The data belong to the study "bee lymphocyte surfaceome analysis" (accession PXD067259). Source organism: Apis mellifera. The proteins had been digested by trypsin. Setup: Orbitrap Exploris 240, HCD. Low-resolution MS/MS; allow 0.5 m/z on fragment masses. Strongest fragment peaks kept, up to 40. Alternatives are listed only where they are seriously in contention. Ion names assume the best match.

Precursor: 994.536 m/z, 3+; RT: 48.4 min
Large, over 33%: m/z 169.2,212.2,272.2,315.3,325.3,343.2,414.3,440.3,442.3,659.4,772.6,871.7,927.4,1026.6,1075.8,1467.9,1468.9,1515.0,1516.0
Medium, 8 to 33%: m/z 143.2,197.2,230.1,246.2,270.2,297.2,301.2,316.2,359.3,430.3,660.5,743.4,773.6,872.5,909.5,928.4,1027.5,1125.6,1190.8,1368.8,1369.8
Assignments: 246.2 = y2 +VK, 359.3 = y3 +I, 430.3 = y4 +A, 659.4 = y6 +TQ, 772.6 = y7 +L, 871.7 = y8 +V, 1075.8 = y10 +GF, 1190.8 = y11 +D, 1515.0 = y14 +PVQ, 230.1 = b3 +ATG, 343.2 = b4 +I, 442.3 = b5 +V, 743.4 = b8 +VDS, 1467.9 = b16, 212.2 = b3-H2O, 325.3 = b4-H2O, 1368.8 = b15 or b28++, 773.6 = y7 iso1, 872.5 = y8 iso1, 1468.9 = b16 iso1, 1516.0 = y14 iso1
Best match: ATGIVVDSGATHTSAVPVQDGFVLTQAIVK
Assignment confidence: 0.90
PTMs: none; Chemical formula: C132H217N35O43; Monoisotopic mass: 2980.5870 Da; Explained intensity: 55%; Backbone bonds with an ion: 13 of 29; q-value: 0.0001; From protein: Actin-like protein 6B (LOC552824, A0A7M7R975); Organism: Apis mellifera; Stretches of unproven order: A1-G3, V6-S8, G9-V16, P17-Q19, G21-F22, T25-Q26, V29-K30